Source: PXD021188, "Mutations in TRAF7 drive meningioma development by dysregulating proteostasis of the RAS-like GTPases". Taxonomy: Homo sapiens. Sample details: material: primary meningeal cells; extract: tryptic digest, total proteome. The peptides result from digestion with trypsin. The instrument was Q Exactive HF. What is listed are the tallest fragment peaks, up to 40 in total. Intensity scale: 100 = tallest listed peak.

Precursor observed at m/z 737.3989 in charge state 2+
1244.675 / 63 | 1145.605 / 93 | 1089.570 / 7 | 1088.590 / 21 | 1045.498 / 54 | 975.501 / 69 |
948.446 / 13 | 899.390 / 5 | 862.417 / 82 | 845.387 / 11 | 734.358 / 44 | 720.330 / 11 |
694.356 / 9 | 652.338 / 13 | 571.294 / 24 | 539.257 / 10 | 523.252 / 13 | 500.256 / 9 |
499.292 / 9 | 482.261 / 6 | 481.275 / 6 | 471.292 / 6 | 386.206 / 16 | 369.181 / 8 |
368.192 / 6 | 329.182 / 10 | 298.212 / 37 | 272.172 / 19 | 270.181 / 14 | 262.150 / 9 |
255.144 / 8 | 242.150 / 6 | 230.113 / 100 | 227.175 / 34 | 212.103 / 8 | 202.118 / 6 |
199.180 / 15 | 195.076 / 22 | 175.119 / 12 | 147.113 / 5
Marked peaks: 175.119 y(1), 199.180 LI-CO internal, 202.118 a(2), 212.103 b(2)-H2O, 227.175 LI internal, 230.113 b(2), 242.150 IQ internal, 255.144 y(2)-NH3, 270.181 VGL internal, 272.172 y(2), 329.182 b(3), 368.192 b(4)-H2O, 369.181 b(4)-NH3, 386.206 b(4), 471.292 a(5), 481.275 b(5)-H2O, 482.261 b(5)-NH3, 499.292 b(5), 500.256 y(4), 571.294 y(5), 734.358 y(6), 845.387 y(7)-NH3, 862.417 y(7), 975.501 y(8), 1145.605 y(10), 1244.675 y(11)
Match: TQVGLIQYANNPR (confidence 0.90)
Theoretical neutral mass: 1472.7736 Da
Precursor error: +6.6 ppm
Intensity explained: 75%
Bond coverage: 10 of 12
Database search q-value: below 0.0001